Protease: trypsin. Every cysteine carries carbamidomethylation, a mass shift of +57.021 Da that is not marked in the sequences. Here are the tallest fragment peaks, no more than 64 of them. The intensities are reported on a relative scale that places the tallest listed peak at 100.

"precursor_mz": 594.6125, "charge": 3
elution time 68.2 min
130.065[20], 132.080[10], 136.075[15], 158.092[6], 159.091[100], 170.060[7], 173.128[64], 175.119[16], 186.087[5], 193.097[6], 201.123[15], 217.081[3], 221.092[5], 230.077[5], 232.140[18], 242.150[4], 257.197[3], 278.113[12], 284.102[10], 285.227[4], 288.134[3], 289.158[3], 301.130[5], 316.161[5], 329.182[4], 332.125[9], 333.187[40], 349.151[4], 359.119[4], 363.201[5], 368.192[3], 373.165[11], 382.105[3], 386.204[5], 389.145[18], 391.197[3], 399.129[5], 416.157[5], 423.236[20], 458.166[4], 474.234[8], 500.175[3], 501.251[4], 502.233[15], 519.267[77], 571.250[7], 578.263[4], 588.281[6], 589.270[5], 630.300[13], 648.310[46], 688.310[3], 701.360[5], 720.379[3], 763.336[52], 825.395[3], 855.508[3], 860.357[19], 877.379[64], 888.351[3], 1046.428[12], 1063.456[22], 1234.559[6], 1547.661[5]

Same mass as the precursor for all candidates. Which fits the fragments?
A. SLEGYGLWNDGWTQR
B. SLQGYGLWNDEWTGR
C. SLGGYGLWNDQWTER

Candidate B. Matches among the b and y ions: 3 for A, 11 for B and 2 for C.

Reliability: firm
Peak annotations: 159.091: imm(W), 519.267: y4, 173.128: a2, 877.379: y7, 763.336: y6, 648.310: y5, 333.187: y3, 1063.456: y8, 860.357: y7-NH3, 232.140: y2, 175.119: y1, 201.123: b2, 136.075: imm(Y), 630.300: y5-H2O, 1046.428: y8-NH3, 278.113: int(GYG), 373.165: y6-H2O++, 158.092: y1-NH3, 588.281: b6-H2O, 193.097: int(GY-CO), 186.087: int(QG), 221.092: int(GY), 701.360: b7-H2O, 416.157: int(WND), 230.077: int(ND), 386.204: b4, 301.130: int(WN), 316.161: y3-NH3, 501.251: y4-H2O, 349.151: int(QGY), 329.182: b3, 359.119: int(NDE), 242.150: int(LQ), 288.134: int(WT), 368.192: b4-H2O, 391.197: int(GYGL)